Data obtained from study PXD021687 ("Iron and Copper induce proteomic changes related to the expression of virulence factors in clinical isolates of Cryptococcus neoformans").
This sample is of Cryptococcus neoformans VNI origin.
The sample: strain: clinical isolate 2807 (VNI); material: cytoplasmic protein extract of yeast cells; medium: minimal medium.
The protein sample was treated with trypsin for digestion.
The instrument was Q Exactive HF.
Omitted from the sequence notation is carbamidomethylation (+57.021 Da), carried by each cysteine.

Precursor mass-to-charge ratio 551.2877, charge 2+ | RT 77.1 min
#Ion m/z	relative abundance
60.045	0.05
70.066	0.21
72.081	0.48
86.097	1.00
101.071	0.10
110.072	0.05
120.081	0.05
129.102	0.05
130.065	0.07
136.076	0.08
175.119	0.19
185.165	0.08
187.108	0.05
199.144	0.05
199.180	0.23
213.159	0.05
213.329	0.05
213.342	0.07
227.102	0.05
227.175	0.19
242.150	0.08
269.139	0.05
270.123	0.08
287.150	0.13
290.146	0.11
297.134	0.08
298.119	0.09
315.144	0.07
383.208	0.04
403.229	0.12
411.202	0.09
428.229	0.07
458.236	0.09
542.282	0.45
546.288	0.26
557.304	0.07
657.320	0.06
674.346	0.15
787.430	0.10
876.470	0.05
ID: QWLQE(+14.02)IDR [90%]
Calculated monoisotopic mass: 1100.5615 Da
Mass error: -0.6 ppm
Share of listed intensity explained: 59%
Bonds covered: 6 of 7
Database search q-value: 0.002
From protein: GTP-binding protein ypt1 (CNAG_05068, J9VIQ6)
Organism: Cryptococcus neoformans
Neutral mass: 1100.561 Da
Order not fixed by the main ion series: Q1-W2
Assignments: [(86.097, "imm L/I"), (542.282, "precursor-18^2"), (546.288, "y4"), (175.119, "y1"), (674.346, "y5"), (287.150, "a2"), (403.229, "y3"), (290.146, "y2"), (787.430, "y6"), (101.071, "a1"), (298.119, "b2-17"), (411.202, "b3-17"), (297.134, "b2-18"), (242.150, "int. LQ"), (315.144, "b2"), (428.229, "b3"), (657.320, "y5-17")]